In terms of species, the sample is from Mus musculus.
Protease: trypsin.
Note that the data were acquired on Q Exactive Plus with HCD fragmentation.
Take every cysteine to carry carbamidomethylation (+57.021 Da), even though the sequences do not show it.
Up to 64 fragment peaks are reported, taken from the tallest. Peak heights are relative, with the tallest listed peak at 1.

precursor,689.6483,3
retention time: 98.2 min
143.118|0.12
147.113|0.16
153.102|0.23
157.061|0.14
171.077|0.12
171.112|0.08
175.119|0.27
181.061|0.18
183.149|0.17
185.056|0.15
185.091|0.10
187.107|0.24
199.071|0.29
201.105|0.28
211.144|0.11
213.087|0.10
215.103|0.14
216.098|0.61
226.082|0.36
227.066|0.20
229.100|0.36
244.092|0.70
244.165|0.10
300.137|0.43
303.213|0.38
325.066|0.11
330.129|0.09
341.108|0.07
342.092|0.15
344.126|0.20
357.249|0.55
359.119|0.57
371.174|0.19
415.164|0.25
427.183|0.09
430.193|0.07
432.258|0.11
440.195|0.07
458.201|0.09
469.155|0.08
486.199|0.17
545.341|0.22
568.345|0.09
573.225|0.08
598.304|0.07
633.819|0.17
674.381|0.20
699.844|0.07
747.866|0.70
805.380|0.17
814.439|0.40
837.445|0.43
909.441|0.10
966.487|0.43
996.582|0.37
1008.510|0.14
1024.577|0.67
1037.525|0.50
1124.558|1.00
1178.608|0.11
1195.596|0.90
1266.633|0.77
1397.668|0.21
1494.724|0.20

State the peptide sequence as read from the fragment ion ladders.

The 3+ precursor at m/z 689.6483 corresponds to a neutral mass of 2065.923 Da.

The y ions, taken from the C-terminus, build up from water plus a proton (19.018):
y1 175.119: +156.101 = R
y2 303.213: +128.094 = K
y3 432.258: +129.045 = E
y4 545.341: +113.083 = L/I
y5 674.381: +129.040 = E
y6 837.445: +163.064 = Y
y7 966.487: +129.042 = E
y8 1037.525: +71.038 = A
y9 1124.558: +87.033 = S
y10 1195.596: +71.038 = A
y11 1266.633: +71.037 = A
y12 1397.668: +131.035 = M
y13 1494.724: +97.056 = P
End of the y ladder to MH+: 572.21 = residues not identified by this step

b series (read from the N-terminus; start 1.007, a proton):
b2 244.092: +243.085 = a gap (could be D + Q, or E + N, or G + W, in either order)
b3 359.119: +115.027 = D

Across the two ladders, b 359.119 to the complement of y 1494.724: 214.09 = a gap (could be D + V, in either order)

From these steps alone: {243.085}D{214.09}PMAASAEYELEKR. Read L as L or I.

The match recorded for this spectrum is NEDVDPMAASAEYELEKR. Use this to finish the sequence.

NE weighs 243.086, for the gap of 243.085.
VD weighs 214.095, for the gap of 214.09.
Its calculated mass is 2065.926 Da, and the precursor gives 2065.923.

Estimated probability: 0.99
Identified fragments:
175.119 → y1
185.091 → int(DP-CO)
187.107 → int(DV-CO)
201.105 → int(PM-CO)
213.087 → int(DP)
215.103 → int(DV)
216.098 → a2
226.082 → b2-H2O
227.066 → b2-NH3
229.100 → int(PM)
244.092 → b2
300.137 → int(PMA)
303.213 → y2
330.129 → int(DVD)
341.108 → b3-H2O
342.092 → b3-NH3
344.126 → int(DPM)
359.119 → b3
371.174 → int(PMAA)
415.164 → int(DPMA)
427.183 → int(DVDP)
432.258 → y3
545.341 → y4
598.304 → y10^2+
633.819 → y11^2+
674.381 → y5
747.866 → y13^2+
805.380 → y14^2+
837.445 → y6
966.487 → y7
1037.525 → y8
1124.558 → y9
1195.596 → y10
1266.633 → y11
1397.668 → y12
1494.724 → y13